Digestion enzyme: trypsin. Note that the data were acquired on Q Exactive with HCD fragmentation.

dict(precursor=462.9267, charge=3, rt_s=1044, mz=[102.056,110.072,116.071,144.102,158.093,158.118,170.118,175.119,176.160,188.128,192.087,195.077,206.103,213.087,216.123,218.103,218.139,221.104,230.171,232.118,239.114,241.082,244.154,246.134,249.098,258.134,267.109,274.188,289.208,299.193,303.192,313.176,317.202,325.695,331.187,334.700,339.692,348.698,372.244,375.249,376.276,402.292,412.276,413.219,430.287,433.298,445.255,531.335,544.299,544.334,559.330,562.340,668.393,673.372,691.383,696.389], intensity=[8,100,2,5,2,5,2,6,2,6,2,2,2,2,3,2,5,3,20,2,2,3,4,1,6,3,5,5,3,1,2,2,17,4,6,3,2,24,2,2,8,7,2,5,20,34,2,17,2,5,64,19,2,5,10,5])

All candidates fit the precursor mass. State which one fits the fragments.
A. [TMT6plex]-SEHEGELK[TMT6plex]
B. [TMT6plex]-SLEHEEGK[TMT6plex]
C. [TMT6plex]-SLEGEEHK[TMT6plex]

B - [TMT6plex]-SLEHEEGK[TMT6plex].

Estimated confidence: very strong
Fragment assignments:
ion	m/z
Imm-E	102.056
Imm-H	110.072
cleaved tag	230.171
internal EH-CO	239.114
internal EH-H2O	249.098
internal EH	267.109
a1	289.208
b1	317.202
b4-H2O++	339.692
b4++	348.698
y1	376.276
a2	402.292
b2-H2O	412.276
b5++	413.219
b2	430.287
y2	433.298
a3	531.335
y3-H2O	544.334
b3	559.330
y3	562.340
a4	668.393
y4-H2O	673.372
y4	691.383
b4	696.389